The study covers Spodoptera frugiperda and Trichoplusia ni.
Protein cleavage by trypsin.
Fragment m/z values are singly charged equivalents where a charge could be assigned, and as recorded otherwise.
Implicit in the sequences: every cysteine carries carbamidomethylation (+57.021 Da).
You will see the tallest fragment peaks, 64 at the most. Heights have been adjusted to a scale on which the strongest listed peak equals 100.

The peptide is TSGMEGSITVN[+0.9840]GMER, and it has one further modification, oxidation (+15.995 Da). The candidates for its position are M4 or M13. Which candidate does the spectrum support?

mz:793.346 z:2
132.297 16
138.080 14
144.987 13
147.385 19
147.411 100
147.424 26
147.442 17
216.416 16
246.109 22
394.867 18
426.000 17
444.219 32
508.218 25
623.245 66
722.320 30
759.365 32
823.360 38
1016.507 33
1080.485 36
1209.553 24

Site: M13. Peptide: TSGMEGSITVN[+0.9840]GM[+15.9949]ER. Looking at y5 at 623.245, y6 at 722.320 and y7 at 823.360, the match is with M13, not with M4.

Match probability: 0.99
What each peak is:
  508.22 y4
  623.25 y5
  722.32 y6
  823.36 y7
  1209.55 y11
  246.11 b3
  444.22 y4-CH4SO
  759.37 y7-CH4SO
  1016.51 y10-CH4SO